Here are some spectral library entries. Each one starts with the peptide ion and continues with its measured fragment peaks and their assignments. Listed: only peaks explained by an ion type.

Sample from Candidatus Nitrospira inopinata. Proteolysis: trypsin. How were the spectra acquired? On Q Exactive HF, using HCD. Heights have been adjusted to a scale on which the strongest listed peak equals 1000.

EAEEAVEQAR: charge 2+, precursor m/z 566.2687
84.045 : 233 imm. E-H2O,
102.056 : 498 a1,
171.113 : 106 AV internal,
173.092 : 501 a2,
175.119 : 372 y1,
183.077 : 431 b2-H2O,
201.087 : 473 b2,
231.098 : 167 EE-CO internal,
241.082 : 260 EE-H2O internal,
246.157 : 200 y2,
259.092 : 312 EE internal,
312.119 : 441 b3-H2O,
330.130 : 186 b3,
374.215 : 260 y3,
441.162 : 239 b4-H2O,
503.258 : 1000 y4,
512.198 : 109 b5-H2O,
602.325 : 660 y5,
673.364 : 830 y6,
802.407 : 546 y7,
931.445 : 222 y8
Match confidence: 99%